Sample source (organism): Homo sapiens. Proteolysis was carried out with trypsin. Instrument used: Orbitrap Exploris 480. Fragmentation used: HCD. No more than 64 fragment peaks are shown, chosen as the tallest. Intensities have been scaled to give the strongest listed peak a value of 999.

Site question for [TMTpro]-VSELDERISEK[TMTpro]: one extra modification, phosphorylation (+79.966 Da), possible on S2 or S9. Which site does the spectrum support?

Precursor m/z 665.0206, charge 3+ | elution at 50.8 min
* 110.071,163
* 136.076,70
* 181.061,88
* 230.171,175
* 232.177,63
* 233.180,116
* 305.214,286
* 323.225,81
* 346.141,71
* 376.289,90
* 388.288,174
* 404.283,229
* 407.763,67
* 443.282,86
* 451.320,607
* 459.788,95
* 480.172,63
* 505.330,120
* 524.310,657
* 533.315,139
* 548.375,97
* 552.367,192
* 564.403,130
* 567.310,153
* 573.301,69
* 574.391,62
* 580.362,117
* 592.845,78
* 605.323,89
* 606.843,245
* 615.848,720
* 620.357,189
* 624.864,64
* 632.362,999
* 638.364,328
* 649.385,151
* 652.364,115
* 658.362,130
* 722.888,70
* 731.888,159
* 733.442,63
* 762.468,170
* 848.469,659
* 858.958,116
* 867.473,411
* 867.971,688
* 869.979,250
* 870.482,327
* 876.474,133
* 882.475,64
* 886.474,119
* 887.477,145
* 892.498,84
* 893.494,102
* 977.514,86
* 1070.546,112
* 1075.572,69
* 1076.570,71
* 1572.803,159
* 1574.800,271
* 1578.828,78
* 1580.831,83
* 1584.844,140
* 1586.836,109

Site: S9. Peptide: [TMTpro]-VSELDERIS[Phospho]EK[TMTpro]. The ion evidence from b7++ at 567.310, b3 at 620.357 and b5 at 848.469 matches a modified S9 and not a modification on S2.

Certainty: confident
Peak annotations: y1 +K[TMTpro] 451.320; y2 +E 580.362; y6++ 573.301; b1 +[TMTpro]-V 404.283; b3 +SE 620.357; b4 +L 733.442; b5 +D 848.469; b6 +E 977.514; b7++ +R 567.310; y3-H3PO4 649.385; y4-H3PO4 762.468; y5-H3PO4++ 459.788; y6-H3PO4++ 524.310; y8-H3PO4++ 638.364; b9-H3PO4++ 658.362; b10-H3PO4++ 722.888; a1 376.289; prec-H3PO4+++ 632.362; whole tag 305.214